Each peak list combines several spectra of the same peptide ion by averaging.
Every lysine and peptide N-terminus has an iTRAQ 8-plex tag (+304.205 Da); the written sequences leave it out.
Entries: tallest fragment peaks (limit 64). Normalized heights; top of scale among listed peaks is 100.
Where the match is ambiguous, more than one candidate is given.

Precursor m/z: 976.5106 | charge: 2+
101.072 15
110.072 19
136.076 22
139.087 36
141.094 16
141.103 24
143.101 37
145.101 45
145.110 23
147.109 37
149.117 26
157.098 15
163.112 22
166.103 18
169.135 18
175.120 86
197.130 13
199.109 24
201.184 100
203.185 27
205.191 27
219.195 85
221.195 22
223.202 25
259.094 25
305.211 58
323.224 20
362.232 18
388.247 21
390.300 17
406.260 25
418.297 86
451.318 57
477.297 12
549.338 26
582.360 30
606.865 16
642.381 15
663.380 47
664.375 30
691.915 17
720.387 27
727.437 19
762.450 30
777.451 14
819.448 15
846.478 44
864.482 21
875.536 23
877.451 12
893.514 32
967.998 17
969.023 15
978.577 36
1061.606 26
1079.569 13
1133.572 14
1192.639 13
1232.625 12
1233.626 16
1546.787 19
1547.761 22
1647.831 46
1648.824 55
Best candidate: TANEVQQAANAIFDR (90%)
Modifications: only the fixed ones | Molecular formula: C76[13C]7H134N25[15N]O28 | Calculated mass: 1951.0066 Da | Organism: Escherichia coli | Residues whose order the peaks leave open: N3-E4, A8-D14
Matched peaks: 175.120: y1, 305.211: tag ion, 720.387: b4, 406.260: b1, 1546.787: y14, 967.998: precursor-NH3++, 1233.626: y11 isotope, 101.072: imm. Q, 819.448: b5, 1133.572: y10, 877.451: y8, 477.297: b2, 1232.625: y11

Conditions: The sample was sourced from Escherichia coli. Fragment ions were generated by HCD.